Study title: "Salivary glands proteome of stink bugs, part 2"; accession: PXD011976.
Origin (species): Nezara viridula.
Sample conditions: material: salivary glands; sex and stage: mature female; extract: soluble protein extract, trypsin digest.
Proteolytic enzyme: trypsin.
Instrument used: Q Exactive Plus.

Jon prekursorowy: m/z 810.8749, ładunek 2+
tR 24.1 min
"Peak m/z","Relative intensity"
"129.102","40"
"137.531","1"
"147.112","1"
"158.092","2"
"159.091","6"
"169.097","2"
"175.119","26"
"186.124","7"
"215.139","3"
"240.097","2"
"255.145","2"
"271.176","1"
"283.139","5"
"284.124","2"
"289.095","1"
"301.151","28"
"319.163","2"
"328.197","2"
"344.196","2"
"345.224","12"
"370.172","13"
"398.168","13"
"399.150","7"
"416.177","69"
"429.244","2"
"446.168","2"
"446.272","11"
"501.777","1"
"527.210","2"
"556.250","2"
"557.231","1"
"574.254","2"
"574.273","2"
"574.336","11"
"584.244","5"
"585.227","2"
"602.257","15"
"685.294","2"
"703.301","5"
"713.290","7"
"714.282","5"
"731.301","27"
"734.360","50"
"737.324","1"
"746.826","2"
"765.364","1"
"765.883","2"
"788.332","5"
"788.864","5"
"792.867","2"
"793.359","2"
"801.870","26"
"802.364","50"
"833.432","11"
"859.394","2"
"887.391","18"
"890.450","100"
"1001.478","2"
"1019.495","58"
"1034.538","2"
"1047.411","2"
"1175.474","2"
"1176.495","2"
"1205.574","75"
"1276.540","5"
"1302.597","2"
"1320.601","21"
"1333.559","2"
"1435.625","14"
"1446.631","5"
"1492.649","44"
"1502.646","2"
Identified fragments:
ion	m/z
y1	175.119
y3	345.224
y4	446.272
y5	574.336
y6	734.360
y7	833.432
y8	890.450
y9	1019.495
y10	1205.574
y11	1320.601
y12	1435.625
y13	1492.649
y13 2+	746.826
b2	186.124
b3	301.151
b4	416.177
b5	602.257
b6	731.301
b8	887.391
b9	1047.411
b10	1175.474
b12	1333.559
b13	1446.631
y1-NH3	158.092
y2-NH3	271.176
y3-NH3	328.197
y4-NH3	429.244
y9-H2O	1001.478
y11-H2O	1302.597
b2-NH3	169.097
b3-H2O	283.139
b3-NH3	284.124
b4-H2O	398.168
b4-NH3	399.150
b5-H2O	584.244
b5-NH3	585.227
b6-H2O	713.290
a6	703.301
a8	859.394
precursor-H2O 2+	801.870
precursor-NH3 2+	802.364
internal C[+57.0215]Q	289.095
internal EGVC[+57.0215]	446.168
immonium W	159.091
Ranked matches: {"KGDDWEGVC[+57.0215]QTGIR": 0.99}
PTMs: carbamidomethylation on C9 | Calculated mass: 1619.7362 Da | Mass error: -0.6 ppm | Species: Nezara viridula